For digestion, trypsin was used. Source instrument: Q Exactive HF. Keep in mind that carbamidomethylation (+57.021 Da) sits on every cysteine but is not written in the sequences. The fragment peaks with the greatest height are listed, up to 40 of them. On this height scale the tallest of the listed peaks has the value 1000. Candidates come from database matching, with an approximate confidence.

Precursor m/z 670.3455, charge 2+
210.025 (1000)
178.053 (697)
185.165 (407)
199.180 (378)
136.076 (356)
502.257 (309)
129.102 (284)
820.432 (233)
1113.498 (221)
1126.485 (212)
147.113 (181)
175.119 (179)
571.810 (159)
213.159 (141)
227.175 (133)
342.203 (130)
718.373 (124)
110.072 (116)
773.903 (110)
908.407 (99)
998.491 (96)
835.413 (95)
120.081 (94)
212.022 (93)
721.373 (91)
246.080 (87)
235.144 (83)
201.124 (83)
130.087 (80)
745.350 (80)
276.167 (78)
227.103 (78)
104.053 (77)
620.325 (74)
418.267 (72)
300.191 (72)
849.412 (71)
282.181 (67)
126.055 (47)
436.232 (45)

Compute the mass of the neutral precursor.
Taking the proton mass 1.00728 off the m/z and then multiplying by 2 gives 1338.676 Da.

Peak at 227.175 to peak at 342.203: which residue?
The interval measures 115.028 and matches aspartate (D), residue mass 115.027.

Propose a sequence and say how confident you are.
ILDYNTSDTAVK (good)

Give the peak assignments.
147.113  y1
418.267  y4
620.325  y6
721.373  y7
835.413  y8
998.491  y9
1113.498  y10
227.175  b2
342.203  b3
129.102  y1-H2O
130.087  y1-NH3
300.191  y3-NH3
199.180  a2
136.076  imm. Y

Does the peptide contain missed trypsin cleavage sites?
Zero missed sites.

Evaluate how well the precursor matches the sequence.
Using the theoretical m/z of 670.3406, one obtains an error of +7.3 ppm.

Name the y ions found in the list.
y1, y4, y6, y7, y8, y9 and y10.

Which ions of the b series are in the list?
b2 and b3.